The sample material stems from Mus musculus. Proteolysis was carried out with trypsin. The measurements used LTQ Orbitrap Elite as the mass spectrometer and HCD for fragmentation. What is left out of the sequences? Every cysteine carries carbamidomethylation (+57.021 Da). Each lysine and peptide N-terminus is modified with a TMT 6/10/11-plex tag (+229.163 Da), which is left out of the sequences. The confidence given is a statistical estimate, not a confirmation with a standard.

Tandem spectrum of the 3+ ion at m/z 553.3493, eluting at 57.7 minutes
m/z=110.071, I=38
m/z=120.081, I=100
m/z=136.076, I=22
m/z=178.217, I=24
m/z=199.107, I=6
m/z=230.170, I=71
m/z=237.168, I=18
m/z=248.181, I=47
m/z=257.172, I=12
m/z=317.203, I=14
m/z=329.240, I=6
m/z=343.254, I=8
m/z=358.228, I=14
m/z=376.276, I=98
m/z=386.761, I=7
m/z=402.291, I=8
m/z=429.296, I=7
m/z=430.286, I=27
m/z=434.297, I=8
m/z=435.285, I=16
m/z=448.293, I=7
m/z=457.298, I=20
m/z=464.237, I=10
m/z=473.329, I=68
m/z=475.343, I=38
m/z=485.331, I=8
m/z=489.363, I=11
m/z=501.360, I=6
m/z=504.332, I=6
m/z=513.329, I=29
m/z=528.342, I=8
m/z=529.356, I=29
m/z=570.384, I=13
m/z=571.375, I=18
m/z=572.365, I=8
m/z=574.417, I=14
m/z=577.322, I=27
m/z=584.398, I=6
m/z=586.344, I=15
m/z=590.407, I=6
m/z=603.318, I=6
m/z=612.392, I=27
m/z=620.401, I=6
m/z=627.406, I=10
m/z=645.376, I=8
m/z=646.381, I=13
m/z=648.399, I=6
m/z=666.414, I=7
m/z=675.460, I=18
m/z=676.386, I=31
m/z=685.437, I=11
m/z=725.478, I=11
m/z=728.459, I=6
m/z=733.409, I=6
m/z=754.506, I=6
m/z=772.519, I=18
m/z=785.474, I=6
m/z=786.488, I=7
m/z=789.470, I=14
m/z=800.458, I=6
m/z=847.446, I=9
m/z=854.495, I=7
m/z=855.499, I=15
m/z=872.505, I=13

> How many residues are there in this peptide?
It has 11 residues.

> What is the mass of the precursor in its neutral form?
Multiplying (m/z − 1.00728) by 3 gives a neutral mass of 1657.026 Da.

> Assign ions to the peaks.
y1 +K 376.28
y2 +V 475.34
y3 +V 574.42
y4 +T 675.46
y5 +P 772.52
y5(2+) 386.76
y6(2+) +P 435.29
b2 +M(+15.99)S 464.24
b3 +L 577.32
b4 +V 676.39
b5 +L 789.47
y5-18 754.51
b4-64 612.39
b5-64 725.48
a4 648.40
cleaved tag 230.17

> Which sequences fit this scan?
M(+15.99)SLVLPPTVVK
Probability: 0.99

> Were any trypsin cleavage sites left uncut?
None present.

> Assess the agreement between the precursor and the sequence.
The deviation from the calculated m/z of 553.3491 is +0.4 ppm.

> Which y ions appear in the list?
y1, y2, y3, y4, y5 and y6.

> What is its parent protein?
Murinoglobulin-1 (Mug1, P28665), residues 933 to 943 (shared; other genes: 1).